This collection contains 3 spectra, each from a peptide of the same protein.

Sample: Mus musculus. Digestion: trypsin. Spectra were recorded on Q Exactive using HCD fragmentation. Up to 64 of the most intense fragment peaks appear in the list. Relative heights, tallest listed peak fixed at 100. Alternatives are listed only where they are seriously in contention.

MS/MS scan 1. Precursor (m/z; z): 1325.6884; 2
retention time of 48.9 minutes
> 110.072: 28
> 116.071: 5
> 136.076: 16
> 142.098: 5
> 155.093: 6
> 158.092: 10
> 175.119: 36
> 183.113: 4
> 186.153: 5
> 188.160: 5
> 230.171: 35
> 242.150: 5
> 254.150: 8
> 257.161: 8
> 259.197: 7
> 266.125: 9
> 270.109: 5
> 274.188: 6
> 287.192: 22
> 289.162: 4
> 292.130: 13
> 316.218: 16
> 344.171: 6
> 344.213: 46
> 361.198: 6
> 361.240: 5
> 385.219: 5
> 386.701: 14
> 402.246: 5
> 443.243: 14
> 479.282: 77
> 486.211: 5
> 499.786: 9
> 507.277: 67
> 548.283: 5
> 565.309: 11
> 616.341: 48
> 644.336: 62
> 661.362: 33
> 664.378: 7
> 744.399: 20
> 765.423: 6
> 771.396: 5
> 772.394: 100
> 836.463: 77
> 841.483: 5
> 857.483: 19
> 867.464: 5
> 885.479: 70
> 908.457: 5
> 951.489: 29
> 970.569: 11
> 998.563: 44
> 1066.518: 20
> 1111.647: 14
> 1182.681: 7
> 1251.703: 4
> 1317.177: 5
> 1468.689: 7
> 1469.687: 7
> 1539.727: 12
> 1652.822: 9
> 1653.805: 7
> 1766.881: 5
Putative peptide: [TMT6plex]-GGYHQLIIASVTDDDATVYQVR
Confidence: confident
Assigned peaks:
> 110.072: 28 <imm(H)>
> 116.071: 5 <unknown>
> 136.076: 16 <imm(Y)>
> 142.098: 5 <unknown>
> 155.093: 6 <unknown>
> 158.092: 10 <y(1)-NH3>
> 175.119: 36 <y(1)>
> 183.113: 4 <unknown>
> 186.153: 5 <unknown>
> 188.160: 5 <unknown>
> 230.171: 35 <cleaved tag>
> 242.150: 5 <internal QL>
> 254.150: 8 <unknown>
> 257.161: 8 <y(2)-NH3>
> 259.197: 7 <a(1)>
> 266.125: 9 <internal HQ>
> 270.109: 5 <unknown>
> 274.188: 6 <y(2)>
> 287.192: 22 <b(1)>
> 289.162: 4 <unknown>
> 292.130: 13 <internal YQ>
> 316.218: 16 <a(2)>
> 344.171: 6 <unknown>
> 344.213: 46 <b(2)>
> 361.198: 6 <unknown>
> 361.240: 5 <unknown>
> 385.219: 5 <y(3)-NH3>
> 386.701: 14 <unknown>
> 402.246: 5 <y(3)>
> 443.243: 14 <unknown>
> 479.282: 77 <a(3)>
> 486.211: 5 <internal GYHQ>
> 499.786: 9 <unknown>
> 507.277: 67 <b(3)>
> 548.283: 5 <y(4)-NH3>
> 565.309: 11 <y(4)>
> 616.341: 48 <a(4)>
> 644.336: 62 <b(4)>
> 661.362: 33 <unknown>
> 664.378: 7 <y(5)>
> 744.399: 20 <a(5)>
> 765.423: 6 <y(6)>
> 771.396: 5 <unknown>
> 772.394: 100 <b(5)>
> 836.463: 77 <y(7)>
> 841.483: 5 <unknown>
> 857.483: 19 <a(6)>
> 867.464: 5 <b(6)-H2O>
> 885.479: 70 <b(6)>
> 908.457: 5 <unknown>
> 951.489: 29 <y(8)>
> 970.569: 11 <a(7)>
> 998.563: 44 <b(7)>
> 1066.518: 20 <y(9)>
> 1111.647: 14 <b(8)>
> 1182.681: 7 <b(9)>
> 1251.703: 4 <b(10)-H2O>
> 1317.177: 5 <prec-NH3^2>
> 1468.689: 7 <y(13)>
> 1469.687: 7 <y(13)+i>
> 1539.727: 12 <y(14)>
> 1652.822: 9 <y(15)>
> 1653.805: 7 <unknown>
> 1766.881: 5 <unknown>

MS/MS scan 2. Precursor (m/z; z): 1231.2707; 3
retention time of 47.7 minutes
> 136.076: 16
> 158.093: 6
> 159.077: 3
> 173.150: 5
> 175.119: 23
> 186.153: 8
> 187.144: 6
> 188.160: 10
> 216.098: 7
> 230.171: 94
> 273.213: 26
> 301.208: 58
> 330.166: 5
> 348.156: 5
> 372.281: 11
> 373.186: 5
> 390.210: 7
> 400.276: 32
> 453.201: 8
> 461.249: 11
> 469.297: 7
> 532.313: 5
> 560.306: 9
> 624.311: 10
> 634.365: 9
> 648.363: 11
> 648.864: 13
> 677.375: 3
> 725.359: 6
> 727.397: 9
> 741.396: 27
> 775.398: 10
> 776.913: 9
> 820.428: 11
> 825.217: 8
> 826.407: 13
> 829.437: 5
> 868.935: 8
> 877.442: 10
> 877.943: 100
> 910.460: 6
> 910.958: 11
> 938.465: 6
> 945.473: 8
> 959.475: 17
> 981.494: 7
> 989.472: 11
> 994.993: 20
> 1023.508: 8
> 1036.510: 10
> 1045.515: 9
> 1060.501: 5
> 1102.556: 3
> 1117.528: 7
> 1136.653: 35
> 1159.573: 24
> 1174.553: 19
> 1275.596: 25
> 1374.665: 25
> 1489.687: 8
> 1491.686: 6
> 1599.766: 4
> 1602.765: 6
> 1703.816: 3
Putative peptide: [TMT6plex]-AVC[Carbamidomethyl]TNYK[TMT6plex]GEASDYATLDVTGGAYTTYASQR
Confidence: confident
Assigned peaks:
> 136.076: 16 <imm(Y)>
> 158.093: 6 <y(1)-NH3>
> 159.077: 3 <internal AS>
> 173.150: 5 <unknown>
> 175.119: 23 <y(1)>
> 186.153: 8 <unknown>
> 187.144: 6 <unknown>
> 188.160: 10 <unknown>
> 216.098: 7 <internal TN>
> 230.171: 94 <cleaved tag>
> 273.213: 26 <a(1)>
> 301.208: 58 <b(1)>
> 330.166: 5 <internal TLD>
> 348.156: 5 <unknown>
> 372.281: 11 <a(2)>
> 373.186: 5 <y(3)-NH3>
> 390.210: 7 <y(3)>
> 400.276: 32 <b(2)>
> 453.201: 8 <unknown>
> 461.249: 11 <y(4)>
> 469.297: 7 <unknown>
> 532.313: 5 <a(3)>
> 560.306: 9 <b(3)>
> 624.311: 10 <y(5)>
> 634.365: 9 <unknown>
> 648.363: 11 <b(7)^2>
> 648.864: 13 <b(7)^2+i>
> 677.375: 3 <unknown>
> 725.359: 6 <y(6)>
> 727.397: 9 <unknown>
> 741.396: 27 <b(9)^2>
> 775.398: 10 <b(5)>
> 776.913: 9 <b(10)^2>
> 820.428: 11 <b(11)^2>
> 825.217: 8 <unknown>
> 826.407: 13 <y(7)>
> 829.437: 5 <unknown>
> 868.935: 8 <b(12)-H2O^2>
> 877.442: 10 <unknown>
> 877.943: 100 <b(12)^2>
> 910.460: 6 <a(6)>
> 910.958: 11 <unknown>
> 938.465: 6 <b(6)>
> 945.473: 8 <unknown>
> 959.475: 17 <b(13)^2>
> 981.494: 7 <unknown>
> 989.472: 11 <y(8)>
> 994.993: 20 <b(14)^2>
> 1023.508: 8 <unknown>
> 1036.510: 10 <b(15)-H2O^2>
> 1045.515: 9 <b(15)^2>
> 1060.501: 5 <y(9)>
> 1102.556: 3 <unknown>
> 1117.528: 7 <y(10)>
> 1136.653: 35 <unknown>
> 1159.573: 24 <b(17)^2>
> 1174.553: 19 <y(11)>
> 1275.596: 25 <y(12)>
> 1374.665: 25 <y(13)>
> 1489.687: 8 <y(14)>
> 1491.686: 6 <unknown>
> 1599.766: 4 <unknown>
> 1602.765: 6 <y(15)>
> 1703.816: 3 <y(16)>

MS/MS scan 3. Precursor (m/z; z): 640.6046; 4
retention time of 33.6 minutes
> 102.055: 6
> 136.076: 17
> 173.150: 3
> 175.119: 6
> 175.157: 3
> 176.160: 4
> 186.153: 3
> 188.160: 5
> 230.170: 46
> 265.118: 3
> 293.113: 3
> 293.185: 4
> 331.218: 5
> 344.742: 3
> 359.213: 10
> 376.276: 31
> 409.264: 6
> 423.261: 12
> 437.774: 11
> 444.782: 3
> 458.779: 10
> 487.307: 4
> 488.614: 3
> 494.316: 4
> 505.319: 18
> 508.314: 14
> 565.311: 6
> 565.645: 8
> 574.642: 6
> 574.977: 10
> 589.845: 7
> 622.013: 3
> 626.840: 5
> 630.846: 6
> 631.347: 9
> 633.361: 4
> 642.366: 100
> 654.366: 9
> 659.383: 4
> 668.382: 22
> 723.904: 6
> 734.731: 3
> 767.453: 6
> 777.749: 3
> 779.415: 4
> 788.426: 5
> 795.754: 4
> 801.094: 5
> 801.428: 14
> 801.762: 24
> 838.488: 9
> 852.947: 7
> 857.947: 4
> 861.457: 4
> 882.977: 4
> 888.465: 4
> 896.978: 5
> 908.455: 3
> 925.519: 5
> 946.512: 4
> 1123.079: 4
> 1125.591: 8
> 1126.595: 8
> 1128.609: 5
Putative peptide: [TMT6plex]-EK[TMT6plex]EAVYEREEAVYEK[TMT6plex]
Confidence: confident
Assigned peaks:
> 102.055: 6 <imm(E)>
> 136.076: 17 <imm(Y)>
> 173.150: 3 <unknown>
> 175.119: 6 <unknown>
> 175.157: 3 <unknown>
> 176.160: 4 <unknown>
> 186.153: 3 <unknown>
> 188.160: 5 <unknown>
> 230.170: 46 <cleaved tag>
> 265.118: 3 <internal YE-CO>
> 293.113: 3 <internal YE>
> 293.185: 4 <unknown>
> 331.218: 5 <a(1)>
> 344.742: 3 <unknown>
> 359.213: 10 <b(1)>
> 376.276: 31 <y(1)>
> 409.264: 6 <unknown>
> 423.261: 12 <b(3)^2>
> 437.774: 11 <unknown>
> 444.782: 3 <unknown>
> 458.779: 10 <b(4)^2>
> 487.307: 4 <y(2)-H2O>
> 488.614: 3 <b(8)^3>
> 494.316: 4 <unknown>
> 505.319: 18 <y(2)>
> 508.314: 14 <b(5)^2>
> 565.311: 6 <unknown>
> 565.645: 8 <unknown>
> 574.642: 6 <b(10)^3>
> 574.977: 10 <b(10)^3+i>
> 589.845: 7 <b(6)^2>
> 622.013: 3 <unknown>
> 626.840: 5 <y(8)^2>
> 630.846: 6 <unknown>
> 631.347: 9 <b(12)^3>
> 633.361: 4 <unknown>
> 642.366: 100 <unknown>
> 654.366: 9 <b(7)^2>
> 659.383: 4 <unknown>
> 668.382: 22 <y(3)>
> 723.904: 6 <b(8)-NH3^2>
> 734.731: 3 <unknown>
> 767.453: 6 <y(4)>
> 777.749: 3 <unknown>
> 779.415: 4 <unknown>
> 788.426: 5 <b(9)-NH3^2>
> 795.754: 4 <unknown>
> 801.094: 5 <unknown>
> 801.428: 14 <unknown>
> 801.762: 24 <unknown>
> 838.488: 9 <y(5)>
> 852.947: 7 <b(10)-NH3^2>
> 857.947: 4 <y(12)^2>
> 861.457: 4 <b(10)^2>
> 882.977: 4 <unknown>
> 888.465: 4 <b(11)-NH3^2>
> 896.978: 5 <b(11)^2>
> 908.455: 3 <unknown>
> 925.519: 5 <unknown>
> 946.512: 4 <b(12)^2>
> 1123.079: 4 <unknown>
> 1125.591: 8 <unknown>
> 1126.595: 8 <unknown>
> 1128.609: 5 <unknown>

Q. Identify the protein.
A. Titin (Ttn, A2ASS6).